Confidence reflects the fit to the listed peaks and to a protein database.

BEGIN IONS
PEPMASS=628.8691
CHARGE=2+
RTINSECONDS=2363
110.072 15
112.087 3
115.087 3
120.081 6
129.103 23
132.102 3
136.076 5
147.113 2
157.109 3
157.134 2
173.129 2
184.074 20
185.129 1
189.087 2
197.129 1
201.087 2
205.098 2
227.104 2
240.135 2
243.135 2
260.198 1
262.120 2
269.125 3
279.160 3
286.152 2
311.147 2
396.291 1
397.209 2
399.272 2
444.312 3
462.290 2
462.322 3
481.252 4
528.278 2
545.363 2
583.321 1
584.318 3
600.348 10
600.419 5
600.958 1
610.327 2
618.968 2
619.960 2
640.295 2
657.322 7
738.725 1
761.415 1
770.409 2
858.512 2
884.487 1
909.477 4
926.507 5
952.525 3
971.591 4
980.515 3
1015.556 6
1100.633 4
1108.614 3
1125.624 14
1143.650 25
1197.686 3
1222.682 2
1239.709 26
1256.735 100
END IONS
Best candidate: RELEEIRAKL
Reliability: firm
Mods: none
Calculated monoisotopic mass: 1255.7248 Da
Mass error: -0.9 ppm
Share of listed intensity explained: 41%
Protein's organism: Homo sapiens
Neutral mass: 1255.724 Da
Assignments: {"R-NH3 immonium": 112.087, "y1": 132.102, "y2": 260.198, "b2-NH3": 269.125, "b2": 286.152, "b4": 528.278, "y5": 600.419, "b5-NH3": 640.295, "b5": 657.322, "b6": 770.409, "y7": 858.512, "b7-NH3": 909.477, "b7": 926.507, "y8": 971.591, "b8-NH3": 980.515, "y9": 1100.633, "b9-NH3": 1108.614, "parent": 1256.735}

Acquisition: The material is from Homo sapiens. Sample details: material: lung tumor tissue; clinical group: non-small cell lung carcinoma; extract: MHC class I immunoprecipitation (W6/32), eluted peptides. The analysis was done without digesting the sample with a protease. Mass spectrometer: orbitrap.